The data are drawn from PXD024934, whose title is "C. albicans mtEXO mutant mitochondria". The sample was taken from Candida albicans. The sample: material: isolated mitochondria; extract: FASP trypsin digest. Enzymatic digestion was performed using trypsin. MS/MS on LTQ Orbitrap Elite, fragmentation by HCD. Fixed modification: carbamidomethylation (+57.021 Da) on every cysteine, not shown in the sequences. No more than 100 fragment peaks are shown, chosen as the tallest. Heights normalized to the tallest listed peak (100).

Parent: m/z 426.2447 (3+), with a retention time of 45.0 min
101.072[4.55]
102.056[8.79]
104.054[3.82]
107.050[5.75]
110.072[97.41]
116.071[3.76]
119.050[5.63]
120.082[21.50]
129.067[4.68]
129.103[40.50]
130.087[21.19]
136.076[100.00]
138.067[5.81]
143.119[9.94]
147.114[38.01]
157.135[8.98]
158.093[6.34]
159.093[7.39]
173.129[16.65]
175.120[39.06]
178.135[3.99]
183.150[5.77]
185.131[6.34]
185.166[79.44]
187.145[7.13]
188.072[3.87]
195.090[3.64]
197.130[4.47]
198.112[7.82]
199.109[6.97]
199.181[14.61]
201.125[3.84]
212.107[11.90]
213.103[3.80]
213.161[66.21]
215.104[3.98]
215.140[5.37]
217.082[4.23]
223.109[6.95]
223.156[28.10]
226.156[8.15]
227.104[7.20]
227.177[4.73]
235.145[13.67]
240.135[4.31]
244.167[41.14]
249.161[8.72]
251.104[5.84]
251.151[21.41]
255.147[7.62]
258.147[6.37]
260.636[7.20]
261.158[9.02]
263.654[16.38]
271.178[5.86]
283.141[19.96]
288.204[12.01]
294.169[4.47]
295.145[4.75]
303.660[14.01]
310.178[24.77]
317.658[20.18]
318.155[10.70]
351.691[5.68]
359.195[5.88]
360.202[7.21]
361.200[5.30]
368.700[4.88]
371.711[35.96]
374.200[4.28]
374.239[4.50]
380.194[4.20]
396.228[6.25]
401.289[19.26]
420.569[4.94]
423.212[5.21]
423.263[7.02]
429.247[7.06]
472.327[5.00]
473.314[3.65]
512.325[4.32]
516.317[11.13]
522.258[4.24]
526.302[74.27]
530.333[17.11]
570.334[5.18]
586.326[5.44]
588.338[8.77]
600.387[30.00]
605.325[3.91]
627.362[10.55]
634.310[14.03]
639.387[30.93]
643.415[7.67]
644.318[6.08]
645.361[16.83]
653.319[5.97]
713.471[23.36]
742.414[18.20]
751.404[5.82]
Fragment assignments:
E immonium 102.056
H immonium 110.072
y1-NH3 158.093
y1 175.120
b3++ 212.107
b4++ 260.636
y2-NH3 271.178
y2 288.204
b2 294.169
b5++ 317.658
b6++ 374.200
y3 401.289
prec-NH3+++ 420.569
b3 423.212
y4-H2O 512.325
y4 530.333
y9++ 570.334
b5 634.310
y5 643.415
Proposed sequence: HREPNLEIIR
Est. probability: 0.99
Modifications: none
Chemical formula: C55H93N19O16
Error: +5.9 ppm
Source protein: Acetyl-CoA carboxylase (ACC1, A0A1D8PRR7)
Location: 1101-1110
Taxon: Candida albicans
Neutral mass: 1275.712 Da
Order not shown by the fragments: none